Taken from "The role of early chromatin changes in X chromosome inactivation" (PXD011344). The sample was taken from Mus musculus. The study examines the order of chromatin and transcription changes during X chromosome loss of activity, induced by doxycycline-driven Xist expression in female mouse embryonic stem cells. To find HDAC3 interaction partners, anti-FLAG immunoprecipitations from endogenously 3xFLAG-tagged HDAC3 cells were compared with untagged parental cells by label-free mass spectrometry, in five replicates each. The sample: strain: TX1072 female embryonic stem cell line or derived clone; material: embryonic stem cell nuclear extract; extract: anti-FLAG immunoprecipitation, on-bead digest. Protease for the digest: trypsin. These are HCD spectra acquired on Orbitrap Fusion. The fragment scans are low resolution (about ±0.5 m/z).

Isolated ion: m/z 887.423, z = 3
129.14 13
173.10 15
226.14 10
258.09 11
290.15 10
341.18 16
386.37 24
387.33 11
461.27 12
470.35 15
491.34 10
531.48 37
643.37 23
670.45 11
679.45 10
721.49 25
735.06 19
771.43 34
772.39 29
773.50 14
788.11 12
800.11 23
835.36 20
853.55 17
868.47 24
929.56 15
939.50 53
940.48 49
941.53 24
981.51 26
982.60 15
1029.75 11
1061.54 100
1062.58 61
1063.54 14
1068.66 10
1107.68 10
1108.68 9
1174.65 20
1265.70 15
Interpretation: GGNNRGSPGALSSDSELPENPYSQVK
Match probability: 0.90
Matched intensity: 51%; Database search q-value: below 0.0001; Order not fixed by the main ion series: G1-S7, P8-A10, S13-S15, P18-E19, P21-Y22, S23-K26
Marked peaks: {"y4+": 461.27, "y6+ +PY": 721.49, "y7+ +N": 835.36, "y9+ +PE": 1061.54, "y9++": 531.48, "y10+ +L": 1174.65, "b7+": 643.37, "b10+ +PGA": 868.47, "b11+ +L": 981.51, "b11++": 491.34, "b12+ +S": 1068.66, "b15++ +SDS": 679.45, "y1-H2O+": 129.14, "y14-H2O++": 788.11, "b15-H2O++": 670.45, "b16-H2O++": 735.06, "b11+ isotope": 982.60, "y9+ isotope": 1062.58}